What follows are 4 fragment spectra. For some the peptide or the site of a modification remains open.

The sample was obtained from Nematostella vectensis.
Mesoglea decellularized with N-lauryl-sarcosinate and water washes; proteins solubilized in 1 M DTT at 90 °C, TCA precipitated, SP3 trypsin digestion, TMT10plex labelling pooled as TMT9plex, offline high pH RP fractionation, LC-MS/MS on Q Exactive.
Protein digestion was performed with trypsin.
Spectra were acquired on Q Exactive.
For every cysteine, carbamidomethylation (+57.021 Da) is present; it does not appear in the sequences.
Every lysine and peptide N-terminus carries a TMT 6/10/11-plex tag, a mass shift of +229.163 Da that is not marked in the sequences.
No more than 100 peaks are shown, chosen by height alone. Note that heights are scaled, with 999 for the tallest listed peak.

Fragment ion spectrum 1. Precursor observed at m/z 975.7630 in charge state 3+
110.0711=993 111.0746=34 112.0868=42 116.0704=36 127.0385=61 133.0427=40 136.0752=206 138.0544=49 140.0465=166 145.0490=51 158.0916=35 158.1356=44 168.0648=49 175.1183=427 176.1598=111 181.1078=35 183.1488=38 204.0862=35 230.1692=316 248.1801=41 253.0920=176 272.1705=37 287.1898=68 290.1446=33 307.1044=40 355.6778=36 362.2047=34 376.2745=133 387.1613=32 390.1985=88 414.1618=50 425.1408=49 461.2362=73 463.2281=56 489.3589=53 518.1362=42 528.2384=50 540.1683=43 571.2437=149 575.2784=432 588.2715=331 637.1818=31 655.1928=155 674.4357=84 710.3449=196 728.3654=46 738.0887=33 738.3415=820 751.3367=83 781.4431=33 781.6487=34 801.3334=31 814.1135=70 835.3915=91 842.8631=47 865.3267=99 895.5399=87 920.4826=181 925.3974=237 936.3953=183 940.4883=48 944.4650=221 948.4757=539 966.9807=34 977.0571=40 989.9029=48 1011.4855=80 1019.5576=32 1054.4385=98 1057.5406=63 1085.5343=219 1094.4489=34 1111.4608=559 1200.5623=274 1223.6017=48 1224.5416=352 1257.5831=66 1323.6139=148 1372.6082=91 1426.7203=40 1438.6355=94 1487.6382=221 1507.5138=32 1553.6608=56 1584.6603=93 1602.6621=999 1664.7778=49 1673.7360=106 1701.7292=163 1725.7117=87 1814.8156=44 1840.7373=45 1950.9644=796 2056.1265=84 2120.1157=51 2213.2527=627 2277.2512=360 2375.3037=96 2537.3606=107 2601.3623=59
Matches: no confident match

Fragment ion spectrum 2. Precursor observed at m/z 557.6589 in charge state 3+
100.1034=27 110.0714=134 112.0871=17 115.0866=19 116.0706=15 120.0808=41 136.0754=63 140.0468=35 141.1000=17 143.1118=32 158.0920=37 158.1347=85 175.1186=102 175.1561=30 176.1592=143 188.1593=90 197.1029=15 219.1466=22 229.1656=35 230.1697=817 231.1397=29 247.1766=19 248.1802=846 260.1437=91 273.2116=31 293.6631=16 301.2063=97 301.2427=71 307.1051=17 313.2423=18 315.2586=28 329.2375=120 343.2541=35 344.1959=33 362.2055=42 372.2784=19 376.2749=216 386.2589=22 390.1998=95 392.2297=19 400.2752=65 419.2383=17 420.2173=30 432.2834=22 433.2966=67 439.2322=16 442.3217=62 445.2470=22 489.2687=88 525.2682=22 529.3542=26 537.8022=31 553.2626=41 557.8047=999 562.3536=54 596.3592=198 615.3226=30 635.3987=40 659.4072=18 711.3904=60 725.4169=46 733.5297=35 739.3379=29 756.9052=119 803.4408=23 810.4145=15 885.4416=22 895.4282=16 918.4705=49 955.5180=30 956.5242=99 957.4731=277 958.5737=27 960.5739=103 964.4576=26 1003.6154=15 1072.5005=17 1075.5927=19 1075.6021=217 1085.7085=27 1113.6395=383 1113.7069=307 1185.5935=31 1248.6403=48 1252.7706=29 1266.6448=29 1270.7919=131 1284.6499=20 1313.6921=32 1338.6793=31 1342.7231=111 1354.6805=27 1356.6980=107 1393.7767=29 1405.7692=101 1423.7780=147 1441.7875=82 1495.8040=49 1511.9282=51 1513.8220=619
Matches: no peptide assigned

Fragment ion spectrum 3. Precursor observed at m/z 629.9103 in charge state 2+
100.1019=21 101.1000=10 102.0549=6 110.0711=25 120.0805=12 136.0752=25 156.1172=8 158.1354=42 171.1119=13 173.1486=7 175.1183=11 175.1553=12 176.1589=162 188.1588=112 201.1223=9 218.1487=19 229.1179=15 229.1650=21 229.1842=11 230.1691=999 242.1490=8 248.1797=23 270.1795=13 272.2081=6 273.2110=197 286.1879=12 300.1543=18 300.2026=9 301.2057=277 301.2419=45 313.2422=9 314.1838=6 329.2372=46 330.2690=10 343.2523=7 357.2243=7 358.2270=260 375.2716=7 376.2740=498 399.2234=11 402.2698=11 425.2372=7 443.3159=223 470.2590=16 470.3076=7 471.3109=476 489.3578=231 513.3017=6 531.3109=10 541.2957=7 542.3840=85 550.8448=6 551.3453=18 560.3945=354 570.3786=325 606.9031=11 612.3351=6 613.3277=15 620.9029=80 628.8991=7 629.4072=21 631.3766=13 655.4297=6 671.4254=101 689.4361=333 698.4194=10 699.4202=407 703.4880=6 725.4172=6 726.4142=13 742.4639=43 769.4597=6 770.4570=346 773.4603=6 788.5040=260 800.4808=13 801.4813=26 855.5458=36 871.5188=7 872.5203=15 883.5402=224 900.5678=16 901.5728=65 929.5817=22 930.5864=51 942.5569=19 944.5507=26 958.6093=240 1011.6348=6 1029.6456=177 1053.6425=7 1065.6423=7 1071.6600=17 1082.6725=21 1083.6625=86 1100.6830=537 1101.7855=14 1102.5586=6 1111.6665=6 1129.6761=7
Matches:
1. AGLVEALK	98%
Fragment matches: 230.17 -> whole tag; 376.27 -> y1; 471.31 -> b3; 699.42 -> b5; 560.39 -> y3; 770.46 -> b6; 689.44 -> y4; 570.38 -> b4; 301.21 -> b1; 358.23 -> b2; 788.50 -> y5; 958.61 -> y7; 489.36 -> y2; 883.54 -> b7; 443.32 -> a3; 273.21 -> a1; 671.43 -> y4-H2O; 542.38 -> y3-H2O; 620.90 -> prec-H2O 2+; 742.46 -> a6; 855.55 -> a7; 300.15 -> internal VEA; 229.12 -> internal VE; 270.18 -> internal GLV; 171.11 -> internal GL; 399.22 -> internal GLVE; 201.12 -> internal VE-CO; 102.05 -> imm E

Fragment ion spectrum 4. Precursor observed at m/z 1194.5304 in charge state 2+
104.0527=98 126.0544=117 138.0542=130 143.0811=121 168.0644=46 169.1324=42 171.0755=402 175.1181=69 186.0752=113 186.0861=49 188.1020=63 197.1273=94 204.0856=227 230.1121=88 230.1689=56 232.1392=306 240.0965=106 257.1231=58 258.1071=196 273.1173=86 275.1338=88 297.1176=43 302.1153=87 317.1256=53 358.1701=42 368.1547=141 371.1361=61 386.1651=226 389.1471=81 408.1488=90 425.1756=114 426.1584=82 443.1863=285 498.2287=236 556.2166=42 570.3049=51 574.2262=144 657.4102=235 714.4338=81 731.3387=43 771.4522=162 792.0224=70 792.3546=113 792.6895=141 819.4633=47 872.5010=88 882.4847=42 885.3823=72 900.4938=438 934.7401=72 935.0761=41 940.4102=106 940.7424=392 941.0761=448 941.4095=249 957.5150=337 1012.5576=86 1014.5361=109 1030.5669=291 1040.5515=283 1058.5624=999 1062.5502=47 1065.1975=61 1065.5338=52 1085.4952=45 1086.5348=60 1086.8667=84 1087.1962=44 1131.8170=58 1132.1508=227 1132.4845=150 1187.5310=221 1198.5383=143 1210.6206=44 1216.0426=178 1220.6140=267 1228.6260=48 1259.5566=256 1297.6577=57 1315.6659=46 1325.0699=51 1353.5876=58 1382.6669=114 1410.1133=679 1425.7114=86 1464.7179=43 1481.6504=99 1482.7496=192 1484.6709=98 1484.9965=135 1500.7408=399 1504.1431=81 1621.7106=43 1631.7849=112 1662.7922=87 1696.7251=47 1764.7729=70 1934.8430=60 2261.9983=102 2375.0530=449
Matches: unknown